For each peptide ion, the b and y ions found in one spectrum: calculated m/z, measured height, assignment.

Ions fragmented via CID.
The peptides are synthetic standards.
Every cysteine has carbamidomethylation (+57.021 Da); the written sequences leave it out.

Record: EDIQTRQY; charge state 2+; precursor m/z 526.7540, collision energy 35
182.081,26 [y1]
245.077,14 [b2]
310.140,21 [y2]
348.177,12 [y5++]
358.161,13 [b3]
372.188,8 [b6++]
404.719,21 [y6++]
436.217,27 [b7++]
462.233,2 [y7++]
466.241,56 [y3]
486.219,14 [b4]
567.289,100 [y4]
587.267,7 [b5]
695.347,57 [y5]
743.368,29 [b6]
808.431,14 [y6]
871.427,24 [b7]

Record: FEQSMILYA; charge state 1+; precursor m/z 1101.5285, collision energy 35
405.177,3 [b3]
479.286,1 [y4]
623.249,4 [b5]
736.333,23 [b6]
825.417,1 [y7]
849.417,39 [b7]
1012.481,100 [b8]

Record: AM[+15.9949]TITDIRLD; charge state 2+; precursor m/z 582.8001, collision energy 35
219.080,18 [b2]
247.129,8 [y2]
320.127,17 [b3]
366.698,3 [y6++]
403.230,43 [y3]
423.240,3 [y7++]
433.212,18 [b4]
459.739,22 [b8++]
473.764,6 [y8++]
516.314,86 [y4]
534.259,12 [b5]
547.282,18 [y9++]
631.341,33 [y5]
649.286,14 [b6]
732.389,100 [y6]
762.370,17 [b7]
845.473,29 [y7]
918.471,17 [b8]
946.520,65 [y8]

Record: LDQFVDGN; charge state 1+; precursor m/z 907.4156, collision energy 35
357.177,7 [b3]
404.178,5 [y4]
504.245,36 [b4]
551.246,13 [y5]
603.314,100 [b5]
679.305,22 [y6]
718.341,73 [b6]
775.362,47 [b7]
794.332,6 [y7]

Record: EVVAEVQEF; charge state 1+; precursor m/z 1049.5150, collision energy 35
328.187,2 [b3]
399.224,6 [b4]
423.187,6 [y3]
522.256,8 [y4]
528.266,25 [b5]
627.335,45 [b6]
651.298,5 [y5]
722.336,11 [y6]
755.393,32 [b7]
821.404,13 [y7]
884.436,100 [b8]

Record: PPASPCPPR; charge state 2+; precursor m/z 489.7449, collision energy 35
195.113,4 [b2]
266.150,4 [b3]
313.658,11 [y5++]
353.182,14 [b4]
357.174,7 [y6++]
369.224,10 [y3]
441.219,100 [y8++]
529.255,3 [y4]
610.265,5 [b6]
626.308,44 [y5]
713.340,26 [y6]
784.377,25 [y7]
881.430,27 [y8]

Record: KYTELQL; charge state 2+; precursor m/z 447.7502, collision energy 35
132.102,13 [y1]
260.160,12 [y2]
292.166,5 [b2]
318.174,3 [b5++]
373.245,18 [y3]
382.203,58 [b6++]
393.213,9 [b3]
502.287,4 [y4]
522.256,17 [b4]
603.335,3 [y5]
635.340,39 [b5]
763.398,100 [b6]